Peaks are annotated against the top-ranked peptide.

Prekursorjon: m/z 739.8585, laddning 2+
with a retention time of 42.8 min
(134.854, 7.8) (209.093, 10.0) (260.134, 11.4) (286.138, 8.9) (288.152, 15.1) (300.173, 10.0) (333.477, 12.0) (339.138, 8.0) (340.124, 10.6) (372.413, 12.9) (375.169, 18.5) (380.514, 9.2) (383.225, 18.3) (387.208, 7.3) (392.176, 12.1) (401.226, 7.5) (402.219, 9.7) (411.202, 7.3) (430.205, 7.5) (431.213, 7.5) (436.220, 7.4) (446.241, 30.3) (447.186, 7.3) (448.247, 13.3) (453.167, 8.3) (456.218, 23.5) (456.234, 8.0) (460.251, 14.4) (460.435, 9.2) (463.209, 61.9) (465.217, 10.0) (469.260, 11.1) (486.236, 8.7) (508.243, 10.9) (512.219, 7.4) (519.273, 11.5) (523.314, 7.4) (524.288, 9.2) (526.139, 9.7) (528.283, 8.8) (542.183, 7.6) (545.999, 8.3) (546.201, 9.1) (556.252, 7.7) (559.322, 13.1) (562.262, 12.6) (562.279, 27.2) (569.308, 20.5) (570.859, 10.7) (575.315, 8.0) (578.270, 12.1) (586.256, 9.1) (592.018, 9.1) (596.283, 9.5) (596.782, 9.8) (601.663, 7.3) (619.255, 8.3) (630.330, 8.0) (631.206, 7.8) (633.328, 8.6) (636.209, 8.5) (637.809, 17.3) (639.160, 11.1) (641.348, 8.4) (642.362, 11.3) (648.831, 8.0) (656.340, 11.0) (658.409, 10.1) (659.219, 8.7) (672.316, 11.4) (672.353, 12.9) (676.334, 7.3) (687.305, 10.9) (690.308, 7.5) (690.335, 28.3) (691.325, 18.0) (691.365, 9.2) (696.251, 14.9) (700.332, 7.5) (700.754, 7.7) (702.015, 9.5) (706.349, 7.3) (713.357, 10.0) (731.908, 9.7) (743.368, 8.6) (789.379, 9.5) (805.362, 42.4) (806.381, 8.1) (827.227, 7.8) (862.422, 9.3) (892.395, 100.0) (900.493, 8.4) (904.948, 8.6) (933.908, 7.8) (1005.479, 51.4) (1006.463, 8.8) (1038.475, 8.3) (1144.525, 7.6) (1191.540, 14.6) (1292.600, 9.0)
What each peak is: 463.209 -> y4 | 562.279 -> y5 | 690.335 -> y7 | 805.362 -> y8 | 892.395 -> y9 | 1005.479 -> y10 | 596.283 -> y11++ | 1292.600 -> y12 | 789.379 -> b7 | 569.308 -> b5-H2O | 656.340 -> b6-H2O | 375.169 -> int. STW | 596.782 -> y11++ isotope
Candidates, best first:
* VSTWLSDGAVAGC[+57.0215]R 99%
Monoisotopic mass: 1477.6984 Da
Error: +2.8 ppm
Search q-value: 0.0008
Organism: Homo sapiens
Observed mass: 1477.702 Da
Specificity: one end was not made by the enzyme
Residues whose order the peaks leave open: V1-S2, G8-A9, A11-R14

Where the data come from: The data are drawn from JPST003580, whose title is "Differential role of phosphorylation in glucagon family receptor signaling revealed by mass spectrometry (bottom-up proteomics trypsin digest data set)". Sample origin: Homo sapiens. Sample conditions: strain: FreeStyle 293-F; material: cells; treatment: vehicle (DMSO); time: 10 min. Proteolytic enzyme: trypsin.